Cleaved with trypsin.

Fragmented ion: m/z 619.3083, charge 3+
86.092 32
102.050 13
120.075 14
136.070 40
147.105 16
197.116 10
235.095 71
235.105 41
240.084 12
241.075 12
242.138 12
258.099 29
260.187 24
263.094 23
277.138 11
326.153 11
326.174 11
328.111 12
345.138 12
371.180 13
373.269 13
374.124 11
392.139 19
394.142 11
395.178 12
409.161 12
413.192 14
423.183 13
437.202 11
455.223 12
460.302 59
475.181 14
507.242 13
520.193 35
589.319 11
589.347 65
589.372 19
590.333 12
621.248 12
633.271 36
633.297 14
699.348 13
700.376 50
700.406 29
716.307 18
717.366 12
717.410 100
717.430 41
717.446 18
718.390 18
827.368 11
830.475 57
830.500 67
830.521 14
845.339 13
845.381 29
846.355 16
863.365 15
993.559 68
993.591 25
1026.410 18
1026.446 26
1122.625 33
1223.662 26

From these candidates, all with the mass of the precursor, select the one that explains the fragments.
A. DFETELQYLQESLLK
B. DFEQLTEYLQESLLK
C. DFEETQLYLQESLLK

Best fit: B

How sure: 0.99
Ion assignments: 235.105 [a2], 345.138 [int. QES], 392.139 [b3], 507.242 [int. LTEY], 589.347 [y5], 633.297 [b5], 700.376 [y6-NH3], 717.410 [y6], 830.500 [y7], 845.381 [b7-H2O], 846.355 [b7-NH3], 863.365 [b7], 993.559 [y8], 1026.446 [b8], 1122.625 [y9], 1223.662 [y10]